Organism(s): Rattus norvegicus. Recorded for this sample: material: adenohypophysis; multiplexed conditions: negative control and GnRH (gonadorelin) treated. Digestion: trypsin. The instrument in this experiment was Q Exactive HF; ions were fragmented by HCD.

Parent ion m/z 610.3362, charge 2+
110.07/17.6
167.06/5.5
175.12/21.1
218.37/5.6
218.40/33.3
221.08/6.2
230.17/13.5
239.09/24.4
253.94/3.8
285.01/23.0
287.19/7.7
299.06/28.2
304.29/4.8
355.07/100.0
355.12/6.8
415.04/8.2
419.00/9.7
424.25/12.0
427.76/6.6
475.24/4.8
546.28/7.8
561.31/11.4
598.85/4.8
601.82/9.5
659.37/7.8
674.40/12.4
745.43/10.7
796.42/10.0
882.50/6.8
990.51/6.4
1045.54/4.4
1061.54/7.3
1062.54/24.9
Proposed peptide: (tmt)-GHHLAHYR
Certainty: very high, 99%
Also possible: none in contention
Modified residues: a TMT 6/10/11-plex tag on the N-terminus
Mass error: +0.4 ppm
Intensity explained: 34%
Protein's organism: Rattus norvegicus
Observed mass: 1218.658 Da
Order not fixed by the main ion series: none
Fragment annotation:
imm. H	110.07
y1	175.12
tag ion	230.17
b1	287.19
b2	424.25
y3	475.24
y4	546.28
b3	561.31
prec-NH3++	601.82
y5	659.37
b4	674.40
b5	745.43
y6	796.42
b6	882.50
b7	1045.54